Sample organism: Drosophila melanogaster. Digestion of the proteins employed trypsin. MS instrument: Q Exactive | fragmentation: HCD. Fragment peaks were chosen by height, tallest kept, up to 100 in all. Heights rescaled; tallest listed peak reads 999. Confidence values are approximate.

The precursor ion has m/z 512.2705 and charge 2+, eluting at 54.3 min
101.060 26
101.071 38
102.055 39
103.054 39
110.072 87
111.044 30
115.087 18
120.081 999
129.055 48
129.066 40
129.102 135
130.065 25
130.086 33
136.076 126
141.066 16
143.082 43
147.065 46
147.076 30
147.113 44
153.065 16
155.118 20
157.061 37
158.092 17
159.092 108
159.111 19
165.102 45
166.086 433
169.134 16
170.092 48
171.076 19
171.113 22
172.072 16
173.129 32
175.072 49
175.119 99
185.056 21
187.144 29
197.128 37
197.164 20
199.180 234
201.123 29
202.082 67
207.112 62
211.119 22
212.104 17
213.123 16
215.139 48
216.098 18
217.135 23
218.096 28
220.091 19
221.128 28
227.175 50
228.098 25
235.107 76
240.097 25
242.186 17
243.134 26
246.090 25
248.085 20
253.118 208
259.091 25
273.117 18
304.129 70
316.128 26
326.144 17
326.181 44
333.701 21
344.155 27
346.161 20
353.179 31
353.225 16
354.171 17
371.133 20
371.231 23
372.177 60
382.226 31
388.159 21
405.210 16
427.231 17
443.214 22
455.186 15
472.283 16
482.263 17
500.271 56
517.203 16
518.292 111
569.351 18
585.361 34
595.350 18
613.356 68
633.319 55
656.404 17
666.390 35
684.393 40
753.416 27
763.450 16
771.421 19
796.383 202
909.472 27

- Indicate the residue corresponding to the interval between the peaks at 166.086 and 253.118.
  A gap of 87.032 fits serine (S), residue mass 87.032.

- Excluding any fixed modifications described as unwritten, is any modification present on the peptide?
  None to report.

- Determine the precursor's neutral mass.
  By the relation M = (m/z − 1.00728) × 2, M is 1022.526 Da.

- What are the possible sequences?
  {"KLEEIASSF": 0.99}

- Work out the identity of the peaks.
  immonium E at 102.055; immonium F at 120.081; y1 at 166.086; y2-H2O at 235.107; b2 at 242.186; y2 at 253.118; b3 at 371.231; internal LEE at 372.177; internal EEIA at 443.214; b4-H2O at 482.263; b4 at 500.271; a5 at 585.361; b5-H2O at 595.350; b5 at 613.356; b6 at 684.393; b7-H2O at 753.416; b7 at 771.421

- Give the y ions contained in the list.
  y1 and y2.

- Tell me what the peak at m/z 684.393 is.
  The ion at m/z 684.393 is b6, corresponding to the first 6 residues (KLEEIA), charge 1+.